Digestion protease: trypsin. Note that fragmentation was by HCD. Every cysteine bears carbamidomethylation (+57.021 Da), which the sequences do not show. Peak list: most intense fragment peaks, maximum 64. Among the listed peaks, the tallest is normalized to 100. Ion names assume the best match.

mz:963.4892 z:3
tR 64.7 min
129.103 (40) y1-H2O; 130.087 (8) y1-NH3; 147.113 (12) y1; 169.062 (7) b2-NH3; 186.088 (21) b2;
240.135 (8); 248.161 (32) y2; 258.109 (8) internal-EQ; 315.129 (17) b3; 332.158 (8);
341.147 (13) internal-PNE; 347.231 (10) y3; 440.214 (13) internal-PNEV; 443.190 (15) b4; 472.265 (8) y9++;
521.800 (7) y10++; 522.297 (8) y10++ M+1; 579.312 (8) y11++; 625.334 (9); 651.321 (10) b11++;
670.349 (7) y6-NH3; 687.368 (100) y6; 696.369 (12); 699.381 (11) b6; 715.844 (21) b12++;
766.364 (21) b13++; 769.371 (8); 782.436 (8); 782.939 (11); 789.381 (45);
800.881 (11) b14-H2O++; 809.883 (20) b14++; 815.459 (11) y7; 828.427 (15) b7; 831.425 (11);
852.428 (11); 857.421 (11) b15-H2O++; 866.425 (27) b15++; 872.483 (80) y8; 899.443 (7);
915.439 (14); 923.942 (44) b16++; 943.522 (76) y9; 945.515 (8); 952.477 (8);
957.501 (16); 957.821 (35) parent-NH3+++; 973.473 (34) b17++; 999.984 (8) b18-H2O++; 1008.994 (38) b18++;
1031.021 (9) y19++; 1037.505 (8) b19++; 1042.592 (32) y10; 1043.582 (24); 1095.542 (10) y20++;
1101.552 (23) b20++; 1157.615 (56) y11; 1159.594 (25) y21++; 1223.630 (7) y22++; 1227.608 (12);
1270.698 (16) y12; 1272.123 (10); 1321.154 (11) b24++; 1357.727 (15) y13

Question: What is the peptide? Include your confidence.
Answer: ANEQKKESKEEETSIDVAGKPNEVTK - confident

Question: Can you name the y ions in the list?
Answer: y1, y2, y3, y6, y7, y8, y9, y10, y11, y12, y13, y19, y20, y21 and y22.